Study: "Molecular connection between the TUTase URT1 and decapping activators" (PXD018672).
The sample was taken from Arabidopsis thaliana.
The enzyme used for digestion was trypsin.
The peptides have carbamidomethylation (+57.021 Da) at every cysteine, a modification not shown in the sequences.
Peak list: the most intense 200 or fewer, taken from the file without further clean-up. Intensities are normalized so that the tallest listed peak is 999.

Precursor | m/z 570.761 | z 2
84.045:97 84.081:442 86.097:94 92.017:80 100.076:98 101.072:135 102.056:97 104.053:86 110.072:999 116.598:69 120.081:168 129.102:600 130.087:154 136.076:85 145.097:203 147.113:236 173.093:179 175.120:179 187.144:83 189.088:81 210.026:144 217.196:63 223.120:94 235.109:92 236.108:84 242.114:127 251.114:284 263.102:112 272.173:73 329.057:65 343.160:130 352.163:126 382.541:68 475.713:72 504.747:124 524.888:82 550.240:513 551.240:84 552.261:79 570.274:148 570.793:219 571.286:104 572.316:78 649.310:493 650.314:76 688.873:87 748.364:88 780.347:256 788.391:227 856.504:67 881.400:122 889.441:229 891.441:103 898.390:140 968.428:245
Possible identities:
- ATSTMVSCQR - 99%
Mods: only the fixed ones | Explained intensity: 32%
Interpreted peaks: imm Q-NH3 (84.045) | imm Q (101.072) | imm M (104.053) | a2 (145.097) | b2 (173.093) | y1 (175.120) | b3-H2O (242.114) | b4-H2O (343.160) | y8-H2O++ (475.713) | y4 (550.240) | y4 isotope (551.240) | y5 (649.310) | y5 isotope (650.314) | y6 (780.347) | y7 (881.400) | y8 (968.428)